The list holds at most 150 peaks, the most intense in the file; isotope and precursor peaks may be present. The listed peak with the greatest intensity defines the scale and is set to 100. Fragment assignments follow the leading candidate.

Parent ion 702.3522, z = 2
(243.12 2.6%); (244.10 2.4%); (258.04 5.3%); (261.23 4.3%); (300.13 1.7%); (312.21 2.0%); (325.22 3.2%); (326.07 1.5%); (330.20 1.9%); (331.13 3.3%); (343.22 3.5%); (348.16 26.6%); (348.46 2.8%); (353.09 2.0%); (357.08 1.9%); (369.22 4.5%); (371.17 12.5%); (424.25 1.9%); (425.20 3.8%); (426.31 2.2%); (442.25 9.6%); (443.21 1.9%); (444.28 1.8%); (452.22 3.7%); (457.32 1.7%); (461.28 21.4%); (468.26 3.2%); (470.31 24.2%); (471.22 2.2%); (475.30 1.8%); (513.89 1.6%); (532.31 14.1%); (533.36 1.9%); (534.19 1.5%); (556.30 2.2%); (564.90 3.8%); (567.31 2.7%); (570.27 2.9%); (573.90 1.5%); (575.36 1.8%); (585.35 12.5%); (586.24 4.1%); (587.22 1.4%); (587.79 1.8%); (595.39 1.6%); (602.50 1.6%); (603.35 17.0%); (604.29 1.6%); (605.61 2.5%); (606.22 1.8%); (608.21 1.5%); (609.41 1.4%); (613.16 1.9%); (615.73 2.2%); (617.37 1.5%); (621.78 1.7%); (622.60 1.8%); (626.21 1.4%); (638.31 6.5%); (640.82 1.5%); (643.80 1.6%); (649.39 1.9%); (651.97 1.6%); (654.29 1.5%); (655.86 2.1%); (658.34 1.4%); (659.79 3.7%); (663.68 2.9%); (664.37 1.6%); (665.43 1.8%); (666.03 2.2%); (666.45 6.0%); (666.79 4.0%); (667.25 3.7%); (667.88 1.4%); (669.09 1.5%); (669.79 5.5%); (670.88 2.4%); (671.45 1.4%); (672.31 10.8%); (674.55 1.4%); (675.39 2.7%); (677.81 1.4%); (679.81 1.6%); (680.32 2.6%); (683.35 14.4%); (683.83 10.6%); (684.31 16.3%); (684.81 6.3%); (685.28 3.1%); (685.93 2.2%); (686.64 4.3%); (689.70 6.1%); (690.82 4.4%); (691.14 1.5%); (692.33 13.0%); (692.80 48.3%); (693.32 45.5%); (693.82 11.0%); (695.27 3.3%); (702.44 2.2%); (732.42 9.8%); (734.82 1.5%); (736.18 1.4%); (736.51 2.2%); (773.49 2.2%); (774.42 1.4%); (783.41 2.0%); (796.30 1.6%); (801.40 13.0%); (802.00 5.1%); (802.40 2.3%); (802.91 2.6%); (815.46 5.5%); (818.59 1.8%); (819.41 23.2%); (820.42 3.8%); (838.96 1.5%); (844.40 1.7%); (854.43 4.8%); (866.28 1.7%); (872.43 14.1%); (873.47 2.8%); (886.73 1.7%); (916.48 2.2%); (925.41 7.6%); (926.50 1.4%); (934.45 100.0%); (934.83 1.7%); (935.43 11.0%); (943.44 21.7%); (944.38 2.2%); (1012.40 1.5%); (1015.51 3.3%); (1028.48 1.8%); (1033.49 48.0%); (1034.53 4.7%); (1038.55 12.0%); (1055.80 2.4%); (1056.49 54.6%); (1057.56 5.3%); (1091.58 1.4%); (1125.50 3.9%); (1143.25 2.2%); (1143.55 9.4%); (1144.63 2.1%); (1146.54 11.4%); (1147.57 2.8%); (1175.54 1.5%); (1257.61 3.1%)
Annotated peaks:
* 261.23 = y2 +NK
* 348.16 = y3 +S
* 461.28 = y4 +L
* 532.31 = y5 +A
* 603.35 = y6 +A
* 732.42 = y7 +E
* 819.41 = y8 +S
* 934.45 = y9 +D
* 1033.49 = y10 +V
* 1146.54 = y11 +L
* 258.04 = b3 +AGE
* 371.17 = b4 +L
* 470.31 = b5 +V
* 672.31 = b7 +DS
* 801.40 = b8 +E
* 872.43 = b9 +A
* 943.44 = b10 +A
* 1056.49 = b11 +L
* 1143.55 = b12 +S
* 243.12 = y2-H2O
* 331.13 = y3-NH3
* 916.48 = y9-H2O
* 1015.51 = y10-H2O
* 353.09 = b4-H2O
* 452.22 = b5-H2O
* 567.31 = b6-H2O
* 854.43 = b9-H2O
* 925.41 = b10-H2O
* 1038.55 = b11-H2O
* 1125.50 = b12-H2O
* 343.22 = a4
* 442.25 = a5
* 585.35 = b6 or y6-H2O
* 693.32 = parent-H2O++
* 471.22 = b5 iso1
* 533.36 = y5 iso1
* 604.29 = y6 iso1
* 820.42 = y8 iso1
* 873.47 = b9 iso1
* 926.50 = b10-H2O iso1
* 944.38 = b10 iso1
* 1034.53 = y10 iso1
* 1057.56 = b11 iso1
* 1144.63 = b12 iso1
* 1147.57 = y11 iso1
Candidate peptides:
* AGELVDSEAALSNK | confident, 99%
Modifications: none | Elemental formula: C58H98N16O24 | Calculated monoisotopic mass: 1402.6940 Da | Intensity explained: 62% | Bond coverage: 10 of 13 | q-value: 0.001 | Residues whose order the peaks leave open: A1-E3, N13-K14

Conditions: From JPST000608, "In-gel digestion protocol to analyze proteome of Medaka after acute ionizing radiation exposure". Adult wild-type Medaka were either sham-exposed or acutely exposed to 0.5 Gy of caesium-137 gamma radiation, then dissected 24 h later into carcasses, organs and intestines. Tissue proteomes were compared by SDS-PAGE lane fractionation, in-gel tryptic digestion and LC-MS/MS to find radiation-responsive proteins. Chloroform/methanol/water homogenization, SDS-PAGE, each lane cut into 10 sections, in-gel DTT/iodoacetamide reduction-alkylation and trypsin digestion; nanoLC C18 PepMap 90 min gradient, Orbitrap Fusion, ion-trap CID MS2 top-speed. Enzyme: trypsin. Expect fragment mass errors of up to 0.5 m/z.